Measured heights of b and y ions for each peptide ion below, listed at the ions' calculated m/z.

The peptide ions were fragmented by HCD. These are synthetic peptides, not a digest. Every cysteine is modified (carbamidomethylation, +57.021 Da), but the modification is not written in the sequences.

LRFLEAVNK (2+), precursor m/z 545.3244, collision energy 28
147.113:0.280 (y1)
261.156:0.670 (y2)
270.192:0.050 (b2)
330.197:0.020 (b5^2+)
360.224:0.080 (y3)
365.716:0.070 (b6^2+)
415.250:0.030 (b7^2+)
417.261:0.020 (b3)
431.261:0.160 (y4)
472.272:0.010 (b8^2+)
488.782:0.020 (y8^2+)
530.345:0.080 (b4)
560.304:0.050 (y5)
659.388:0.320 (b5)
673.388:0.020 (y6)
730.425:0.520 (b6)
820.456:0.080 (y7)
829.493:1.000 (b7)
943.536:0.410 (b8)

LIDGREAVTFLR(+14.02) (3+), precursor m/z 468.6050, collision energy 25
189.135:0.040 (y1)
227.175:0.040 (b2)
302.219:0.010 (y2)
449.287:0.020 (y3)
531.806:0.140 (y9^2+)
550.335:0.060 (y4)
589.320:1.000 (y10^2+)
645.862:0.260 (y11^2+)
755.405:0.020 (b7)
854.473:0.010 (b8)

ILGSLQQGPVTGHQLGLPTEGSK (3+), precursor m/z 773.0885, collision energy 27
147.113:0.020 (y1)
227.175:0.290 (b2)
284.197:0.080 (b3)
291.166:0.060 (y3)
371.229:0.130 (b4)
420.209:0.010 (y4)
484.313:0.060 (b5)
521.257:0.010 (y5)
583.812:0.040 (y11^2+)
612.323:0.060 (y12^2+)
618.309:0.250 (y6)
662.846:0.110 (y13^2+)
708.883:0.020 (b14^2+)
731.393:0.030 (y7)
740.430:0.060 (b7)
760.907:0.190 (y15^2+)
765.425:0.010 (b15^2+)
788.415:0.140 (y8)
789.418:0.700 (y16^2+)
797.452:0.020 (b8)
853.447:0.280 (y17^2+)
901.499:0.100 (y9)
917.476:0.300 (y18^2+)
974.018:0.220 (y19^2+)
1017.534:0.120 (y20^2+)
1029.557:0.070 (y10)
1046.045:1.000 (y21^2+)
1102.587:0.100 (y22^2+)
1166.616:0.020 (y11)
1223.638:0.040 (y12)
1324.686:0.030 (y13)
1520.807:0.010 (y15)
1577.828:0.030 (y16)

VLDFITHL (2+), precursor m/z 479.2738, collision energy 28
132.102:0.340 (y1)
213.160:0.300 (b2)
269.161:0.270 (y2)
328.187:0.080 (b3)
370.208:0.270 (y3)
483.293:0.130 (y4)
630.361:0.230 (y5)
745.388:1.000 (y6)
858.472:0.240 (y7)

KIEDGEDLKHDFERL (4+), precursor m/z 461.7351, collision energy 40
132.102:0.188 (y1)
242.186:0.208 (b2)
288.203:0.292 (y2)
315.503:0.042 (y7^3+)
371.229:0.250 (b3)
391.540:0.021 (y9^3+)
408.704:1.000 (y6^2+)
417.246:0.417 (y3)
472.751:0.417 (y7^2+)
486.256:0.188 (b4)
529.293:0.208 (y8^2+)
543.277:0.146 (b5)
564.314:0.771 (y4)
586.807:0.208 (y9^2+)
651.328:0.042 (y10^2+)
672.320:0.062 (b6)
679.341:0.875 (y5)
679.839:0.104 (y11^2+)
737.352:0.062 (y12^2+)
787.347:0.042 (b7)
801.873:0.042 (y13^2+)
816.400:1.000 (y6)
944.495:0.146 (y7)
1057.579:0.021 (y8)

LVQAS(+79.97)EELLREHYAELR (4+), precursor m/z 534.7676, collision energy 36
175.119:0.530 (y1)
213.160:0.440 (b2)
288.203:0.990 (y2)
341.218:0.350 (b3)
417.246:0.290 (y3)
433.910:0.140 (y10^3+)
488.283:0.630 (y4)
537.278:0.420 (y8^2+)
593.820:0.610 (y9^2+)
650.362:1.000 (y10^2+)
651.346:0.790 (y5)
714.883:0.640 (y11^2+)
779.405:0.440 (y12^2+)
788.405:0.160 (y6)
917.448:0.150 (y7)

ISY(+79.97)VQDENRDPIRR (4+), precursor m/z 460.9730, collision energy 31
175.119:0.100 (y1)
201.123:0.030 (b2)
271.182:1.000 (y4^2+)
352.528:0.010 (y8^3+)
433.557:0.060 (y10^3+)
444.153:0.020 (b3)
463.768:0.030 (y7^2+)
466.580:0.130 (y11^3+)
528.289:0.070 (y8^2+)
541.357:0.040 (y4)
547.590:0.100 (y12^3+)
576.600:0.580 (y13^3+)
585.802:0.080 (y9^2+)
649.832:0.090 (y10^2+)
699.366:0.090 (y11^2+)

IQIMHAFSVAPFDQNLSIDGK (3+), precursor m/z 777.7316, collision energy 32
147.113:0.090 (y1)
204.134:0.530 (y2)
242.150:0.330 (b2)
312.170:0.010 (b5^2+)
319.161:0.490 (y3)
347.689:0.040 (b6^2+)
355.234:0.110 (b3)
421.223:0.050 (b7^2+)
432.245:0.190 (y4)
464.739:0.130 (b8^2+)
486.274:0.030 (b4)
514.273:0.050 (b9^2+)
519.277:0.530 (y5)
549.792:0.020 (b10^2+)
568.783:0.020 (y10^2+)
617.309:1.000 (y11^2+)
623.333:0.250 (b5)
632.361:0.260 (y6)
652.828:0.140 (y12^2+)
694.370:0.460 (b6)
729.366:0.070 (b13^2+)
746.404:0.280 (y7)
841.439:0.350 (b7)
874.463:0.180 (y8)
928.471:0.460 (b8)
989.490:0.540 (y9)
1027.539:0.210 (b9)
1098.576:0.580 (b10)
1136.558:0.330 (y10)
1233.611:0.730 (y11)
1304.648:0.080 (y12)
1342.698:0.020 (b12)
1457.725:0.020 (b13)
1490.749:0.010 (y14)

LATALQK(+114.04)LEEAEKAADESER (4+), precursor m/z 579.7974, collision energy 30
175.119:0.100 (y1)
185.128:0.550 (b2)
286.176:0.180 (b3)
304.162:0.030 (y2)
357.213:0.100 (b4)
391.194:0.110 (y3)
420.751:0.020 (b7^2+)
453.220:0.170 (y8^2+)
470.297:0.050 (b5)
517.741:0.090 (y9^2+)
520.236:0.240 (y4)
553.260:0.360 (y10^2+)
573.611:0.090 (y14^3+)
598.356:0.050 (b6)
616.297:0.170 (y15^3+)
617.781:0.570 (y11^2+)
635.263:0.190 (y5)
653.992:0.650 (y16^3+)
677.671:0.320 (y17^3+)
682.302:1.000 (y12^2+)
706.300:0.330 (y6)
711.354:0.930 (y18^3+)
714.690:0.050 (b19^3+)
735.033:0.410 (y19^3+)
738.844:0.800 (y13^2+)
770.422:0.030 (b13^2+)
777.337:0.490 (y7)
840.494:0.070 (b7)
859.913:0.610 (y14^2+)
905.432:0.140 (y8)
923.943:0.380 (y15^2+)
980.485:0.340 (y16^2+)
1016.003:0.090 (y17^2+)
1034.475:0.060 (y9)
1363.597:0.030 (y12)

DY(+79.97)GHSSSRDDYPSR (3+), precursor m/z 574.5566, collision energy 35
175.119:0.290 (y1)
359.064:0.080 (b2)
359.204:0.290 (y3)
416.085:0.060 (b3)
522.267:0.690 (y4)
541.747:0.420 (y9^2+)
543.188:0.060 (b9^2+)
553.144:0.140 (b4)
585.263:1.000 (y10^2+)
600.701:0.150 (b10^2+)
637.294:0.140 (y5)
653.792:0.290 (y11^2+)
682.303:0.450 (y12^2+)

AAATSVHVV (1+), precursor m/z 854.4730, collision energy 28
354.214:0.680 (y3)
402.198:0.050 (b5)
453.282:0.060 (y4)
501.267:0.120 (b6)
540.314:0.070 (y5)
638.326:1.000 (b7)
712.399:0.060 (y7)
737.394:0.870 (b8)

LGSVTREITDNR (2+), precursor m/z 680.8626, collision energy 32
175.119:0.077 (y1)
258.145:0.026 (b3)
289.162:1.000 (y2)
618.321:0.026 (y5)
747.363:0.051 (y6)
1072.563:0.692 (b10)
1186.606:0.026 (b11)